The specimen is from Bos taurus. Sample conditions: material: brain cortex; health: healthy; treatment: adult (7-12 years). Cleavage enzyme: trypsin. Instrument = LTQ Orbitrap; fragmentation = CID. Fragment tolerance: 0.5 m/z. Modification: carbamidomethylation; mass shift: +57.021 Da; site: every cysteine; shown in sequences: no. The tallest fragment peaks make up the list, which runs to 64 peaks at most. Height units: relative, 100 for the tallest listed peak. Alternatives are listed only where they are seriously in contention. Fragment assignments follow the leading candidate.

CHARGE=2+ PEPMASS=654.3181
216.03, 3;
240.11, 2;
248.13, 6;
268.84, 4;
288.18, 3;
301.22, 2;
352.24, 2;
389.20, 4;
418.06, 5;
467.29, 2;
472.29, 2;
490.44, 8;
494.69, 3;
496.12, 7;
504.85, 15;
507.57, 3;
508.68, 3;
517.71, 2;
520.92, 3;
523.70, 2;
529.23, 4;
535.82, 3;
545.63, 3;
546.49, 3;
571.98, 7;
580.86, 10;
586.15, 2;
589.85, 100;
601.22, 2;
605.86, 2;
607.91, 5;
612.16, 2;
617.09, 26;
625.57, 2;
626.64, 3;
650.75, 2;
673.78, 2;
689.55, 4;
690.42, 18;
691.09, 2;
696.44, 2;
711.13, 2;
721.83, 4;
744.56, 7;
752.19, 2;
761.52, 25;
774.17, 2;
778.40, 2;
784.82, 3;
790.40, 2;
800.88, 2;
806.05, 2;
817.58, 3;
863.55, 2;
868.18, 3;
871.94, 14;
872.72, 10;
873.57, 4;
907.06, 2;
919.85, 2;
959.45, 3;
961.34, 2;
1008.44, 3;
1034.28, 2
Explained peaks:
389.20: y3 +NQK
589.85: b5
790.40: b7 +VT
Top candidate: MESKNVTENQK
Confidence: possible
Other contenders: none in contention
Observed mass: 1306.622 Da